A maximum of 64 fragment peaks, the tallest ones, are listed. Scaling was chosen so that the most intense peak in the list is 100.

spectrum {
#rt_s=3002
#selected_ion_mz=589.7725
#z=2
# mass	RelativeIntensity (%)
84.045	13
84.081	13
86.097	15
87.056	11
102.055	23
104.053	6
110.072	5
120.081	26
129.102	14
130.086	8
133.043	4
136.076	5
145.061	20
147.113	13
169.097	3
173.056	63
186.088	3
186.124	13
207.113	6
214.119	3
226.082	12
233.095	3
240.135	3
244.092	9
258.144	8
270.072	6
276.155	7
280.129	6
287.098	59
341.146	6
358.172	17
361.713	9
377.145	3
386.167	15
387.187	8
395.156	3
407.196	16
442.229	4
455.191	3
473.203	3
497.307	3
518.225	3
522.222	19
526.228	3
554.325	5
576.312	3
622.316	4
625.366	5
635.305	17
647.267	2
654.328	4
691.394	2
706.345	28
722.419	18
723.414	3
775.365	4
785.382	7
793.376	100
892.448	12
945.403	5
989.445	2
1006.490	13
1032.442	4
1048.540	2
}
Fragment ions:
y1 +K	147.113
y2 +E	276.155
y3 +M	407.196
y4 +D	522.222
y5 +L	635.305
y6 +A	706.345
y7 +S	793.376
y8 +V	892.448
y9 +N	1006.490
b1 +[Carbamyl]-E	173.056
b2 +N	287.098
b3 +V	386.167
b4 +S	473.203
y1-H2O	129.102
y1-NH3	130.086
y2-H2O	258.144
y7-H2O	775.365
b2-NH3	270.072
b4-H2O	455.191
b5-H2O	526.228
a1	145.061
a3	358.172
NV-CO internal	186.124
NV internal	214.119
SALD internal	387.187
imm E-H2O	84.045
imm K-NH3	84.081
imm L/I	86.097
imm N	87.056
imm E	102.055
imm M	104.053
Match: [Carbamyl]-ENVSALDMEK
Estimated confidence: almost certain, 99%
Mods: carbamylation on the N-terminus
Chemical formula: C47H79N13O20S
Bonds covered: 9 of 9
From protein: Pinin (PNN, Q9H307)
Measured neutral mass: 1177.530 Da
Stretches of unproven order: none
Likely also present: MEKPPAPPSLPAGPPGVK/3 at m/z 590.66, with y5 497.307, y7 625.366, b6 654.328, y8 722.419

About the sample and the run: Taxon: Homo sapiens. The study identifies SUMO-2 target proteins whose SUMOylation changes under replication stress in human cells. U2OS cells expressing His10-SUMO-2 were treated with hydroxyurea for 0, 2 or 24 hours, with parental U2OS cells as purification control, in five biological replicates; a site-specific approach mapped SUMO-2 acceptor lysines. Proteins were subjected to digestion with trypsin. Method used for fragmentation: HCD.